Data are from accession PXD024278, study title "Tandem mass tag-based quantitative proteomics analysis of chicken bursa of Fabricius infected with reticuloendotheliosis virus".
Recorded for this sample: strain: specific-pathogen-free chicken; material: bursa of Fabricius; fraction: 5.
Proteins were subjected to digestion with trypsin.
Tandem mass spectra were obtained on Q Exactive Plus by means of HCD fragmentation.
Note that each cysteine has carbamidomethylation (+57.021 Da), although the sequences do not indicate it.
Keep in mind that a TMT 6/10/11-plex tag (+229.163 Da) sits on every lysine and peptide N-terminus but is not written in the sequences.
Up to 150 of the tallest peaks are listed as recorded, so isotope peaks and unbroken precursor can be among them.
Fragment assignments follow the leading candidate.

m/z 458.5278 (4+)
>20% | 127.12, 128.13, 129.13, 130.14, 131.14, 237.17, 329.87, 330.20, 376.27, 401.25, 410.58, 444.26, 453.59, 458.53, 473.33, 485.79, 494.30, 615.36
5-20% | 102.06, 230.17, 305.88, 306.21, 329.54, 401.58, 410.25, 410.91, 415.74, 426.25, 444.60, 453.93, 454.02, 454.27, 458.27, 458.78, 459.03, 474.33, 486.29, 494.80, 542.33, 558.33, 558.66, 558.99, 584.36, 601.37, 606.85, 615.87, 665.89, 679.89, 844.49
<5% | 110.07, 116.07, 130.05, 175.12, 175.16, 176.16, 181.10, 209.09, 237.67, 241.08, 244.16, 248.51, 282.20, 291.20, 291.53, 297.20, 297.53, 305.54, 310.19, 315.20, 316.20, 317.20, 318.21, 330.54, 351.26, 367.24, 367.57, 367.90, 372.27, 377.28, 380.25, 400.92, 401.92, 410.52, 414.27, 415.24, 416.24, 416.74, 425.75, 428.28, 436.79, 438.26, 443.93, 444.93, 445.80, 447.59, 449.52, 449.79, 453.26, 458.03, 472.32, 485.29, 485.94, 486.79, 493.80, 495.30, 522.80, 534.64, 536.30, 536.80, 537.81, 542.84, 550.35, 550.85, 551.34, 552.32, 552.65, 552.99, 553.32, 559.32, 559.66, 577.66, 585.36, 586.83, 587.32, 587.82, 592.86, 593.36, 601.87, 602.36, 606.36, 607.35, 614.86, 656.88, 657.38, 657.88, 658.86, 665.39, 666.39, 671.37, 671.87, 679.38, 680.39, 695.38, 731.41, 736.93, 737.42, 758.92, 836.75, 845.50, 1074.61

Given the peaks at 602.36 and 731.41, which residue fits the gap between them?
Here the gap is 129.05, a match for glutamate (E) with its residue mass of 129.04.

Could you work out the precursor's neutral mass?
It is 1830.082 Da, since (m/z − 1.00728) × 4 gives that value.

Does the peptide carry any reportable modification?
No, nothing to report.

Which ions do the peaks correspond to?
[(376.27, "y(1) +K"), (473.33, "y(2) +P"), (237.17, "y(2)++"), (602.36, "y(3) +E"), (731.41, "y(4) +E"), (844.49, "y(5) +I"), (372.27, "b(2)++ +KR"), (248.51, "b(2)+++"), (436.79, "b(3)++ +E"), (291.53, "b(3)+++"), (494.30, "b(4)++ +D"), (329.87, "b(4)+++"), (550.85, "b(5)++ +I"), (367.57, "b(5)+++"), (615.36, "b(6)++ +E"), (410.58, "b(6)+++"), (679.89, "b(7)++ +E"), (453.59, "b(7)+++"), (485.94, "b(8)+++ +P"), (584.36, "y(3)-H2O"), (428.28, "b(3)-NH3++"), (485.79, "b(4)-NH3++"), (542.33, "b(5)-NH3++"), (606.36, "b(6)-H2O++"), (606.85, "b(6)-NH3++"), (671.37, "b(7)-NH3++"), (454.02, "prec-H2O++++"), (454.27, "prec-NH3++++"), (458.53, "prec++++"), (102.06, "imm. E"), (230.17, "intact tag"), (127.12, "reporter"), (128.13, "reporter"), (129.13, "reporter"), (130.14, "reporter"), (131.14, "reporter"), (237.67, "y(2)++ isotope"), (330.20, "b(4)+++ isotope"), (330.54, "b(4)+++ 2nd isotope"), (367.90, "b(5)+++ isotope"), (377.28, "y(1) isotope"), (410.91, "b(6)+++ isotope"), (453.93, "b(7)+++ isotope"), (458.78, "prec++++ isotope"), (459.03, "prec++++ 2nd isotope"), (474.33, "y(2) isotope"), (486.29, "b(4)-NH3++ isotope"), (486.79, "b(4)-NH3++ 2nd isotope"), (494.80, "b(4)++ isotope"), (495.30, "b(4)++ 2nd isotope"), (551.34, "b(5)++ isotope"), (585.36, "y(3)-H2O isotope"), (607.35, "b(6)-NH3++ isotope"), (615.87, "b(6)++ isotope"), (671.87, "b(7)-NH3++ isotope"), (680.39, "b(7)++ isotope"), (845.50, "y(5) isotope")]

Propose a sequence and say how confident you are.
#1 KREDIEEPK | firm, 99%

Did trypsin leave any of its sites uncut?
Yes, 2; the enzyme did not cut after K1 and R2.

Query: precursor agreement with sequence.
With a calculated m/z of 458.5278, the error comes to +0.1 ppm.